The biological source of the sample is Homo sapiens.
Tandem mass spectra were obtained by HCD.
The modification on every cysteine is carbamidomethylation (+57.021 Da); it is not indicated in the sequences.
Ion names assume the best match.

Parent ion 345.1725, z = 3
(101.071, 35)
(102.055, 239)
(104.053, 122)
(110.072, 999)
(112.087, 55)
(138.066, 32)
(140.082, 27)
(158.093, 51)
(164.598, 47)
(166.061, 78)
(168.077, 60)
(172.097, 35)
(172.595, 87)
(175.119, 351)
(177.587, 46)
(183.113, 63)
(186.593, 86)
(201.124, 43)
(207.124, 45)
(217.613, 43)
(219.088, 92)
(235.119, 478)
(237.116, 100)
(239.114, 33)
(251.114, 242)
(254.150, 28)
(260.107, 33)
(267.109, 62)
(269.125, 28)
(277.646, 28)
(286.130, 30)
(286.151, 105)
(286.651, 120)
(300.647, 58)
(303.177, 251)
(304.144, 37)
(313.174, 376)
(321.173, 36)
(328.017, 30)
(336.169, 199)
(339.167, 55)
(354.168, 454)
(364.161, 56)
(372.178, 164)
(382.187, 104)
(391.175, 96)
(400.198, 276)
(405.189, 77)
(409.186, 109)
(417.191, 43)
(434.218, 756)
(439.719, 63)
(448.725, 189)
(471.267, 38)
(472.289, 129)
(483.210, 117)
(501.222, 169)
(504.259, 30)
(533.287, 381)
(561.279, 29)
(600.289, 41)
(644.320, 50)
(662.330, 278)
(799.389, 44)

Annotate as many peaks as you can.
{"y_1": 175.119, "y_2": 303.177, "y_3": 434.218, "y_3++": 217.613, "y_4": 533.287, "y_5": 662.330, "y_6": 799.389, "y_6++": 400.198, "y_7++": 448.725, "b_2": 235.119, "b_3": 372.178, "b_3++": 186.593, "b_4": 501.222, "b_4++": 251.114, "b_5": 600.289, "b_5++": 300.647, "y_1-NH3": 158.093, "y_2-NH3": 286.151, "y_3-NH3": 417.191, "y_5-H2O": 644.320, "y_7-H2O++": 439.719, "b_3-H2O": 354.168, "b_3-H2O++": 177.587, "b_4-H2O": 483.210, "a_2": 207.124, "parent-H2O+++": 339.167, "internal-HE-CO": 239.114, "internal-MQ": 260.107, "internal-HE": 267.109, "internal-PHE": 364.161, "imm. Q": 101.071, "imm. E": 102.055, "imm. M": 104.053, "imm. H": 110.072, "imm. R-NH3": 112.087}

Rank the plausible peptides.
HPHEVMQR
How sure: 99%

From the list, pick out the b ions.
b2, b3, b4 and b5.